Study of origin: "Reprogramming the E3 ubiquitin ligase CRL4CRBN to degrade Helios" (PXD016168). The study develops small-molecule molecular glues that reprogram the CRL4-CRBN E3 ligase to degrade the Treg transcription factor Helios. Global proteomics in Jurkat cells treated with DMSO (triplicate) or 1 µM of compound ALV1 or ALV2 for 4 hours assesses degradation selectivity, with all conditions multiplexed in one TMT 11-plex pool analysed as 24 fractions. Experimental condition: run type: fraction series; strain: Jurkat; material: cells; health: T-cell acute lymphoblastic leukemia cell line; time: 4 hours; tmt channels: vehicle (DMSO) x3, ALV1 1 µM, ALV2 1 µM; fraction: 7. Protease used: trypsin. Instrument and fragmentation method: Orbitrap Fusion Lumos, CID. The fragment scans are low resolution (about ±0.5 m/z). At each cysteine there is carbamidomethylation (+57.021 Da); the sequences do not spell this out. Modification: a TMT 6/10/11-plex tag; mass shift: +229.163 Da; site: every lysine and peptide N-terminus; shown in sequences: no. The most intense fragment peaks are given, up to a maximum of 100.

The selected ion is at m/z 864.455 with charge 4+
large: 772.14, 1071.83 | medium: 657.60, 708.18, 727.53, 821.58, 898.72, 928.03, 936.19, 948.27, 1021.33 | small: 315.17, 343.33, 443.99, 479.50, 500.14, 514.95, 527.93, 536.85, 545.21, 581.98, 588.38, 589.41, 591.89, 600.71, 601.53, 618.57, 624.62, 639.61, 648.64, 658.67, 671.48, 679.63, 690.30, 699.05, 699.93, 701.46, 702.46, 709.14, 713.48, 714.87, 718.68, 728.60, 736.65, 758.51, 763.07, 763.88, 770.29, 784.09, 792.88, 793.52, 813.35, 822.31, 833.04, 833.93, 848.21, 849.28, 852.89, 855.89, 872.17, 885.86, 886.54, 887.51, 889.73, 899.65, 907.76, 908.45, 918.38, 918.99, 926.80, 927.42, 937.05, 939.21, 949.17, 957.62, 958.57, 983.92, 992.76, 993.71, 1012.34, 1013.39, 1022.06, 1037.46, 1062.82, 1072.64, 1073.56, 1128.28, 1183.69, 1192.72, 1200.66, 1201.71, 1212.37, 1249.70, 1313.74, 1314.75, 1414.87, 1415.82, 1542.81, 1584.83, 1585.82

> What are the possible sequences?
ISSALGQADQITGLQTVPSGTYSHGENHK (99%)

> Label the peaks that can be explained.
- 772.14: y12 2+
- 1071.83: y18 2+
- 657.60: b11 2+
- 1021.33: y17 2+
- 936.19: y15 2+
- 821.58: y13 2+
- 708.18: b12 2+
- 898.72: b16-H2O 2+
- 948.27: b17-H2O 2+
- 927.42: y15-NH3 2+ or y15-H2O 2+
- 701.46: b5
- 886.54: b7
- 992.76: y16 2+
- 1313.74: b11
- 907.76: b16 2+
- 1314.75: b11 iso1
- 792.88: b14 2+
- 588.38: b4
- 957.62: b8
- 702.46: b5 iso1
- 887.51: b7 iso1
- 784.09: b14-H2O 2+
- 813.35: y5
- 958.57: b8 iso1
- 589.41: b4 iso1

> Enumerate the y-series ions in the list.
y5, y12, y13, y15, y16, y17 and y18.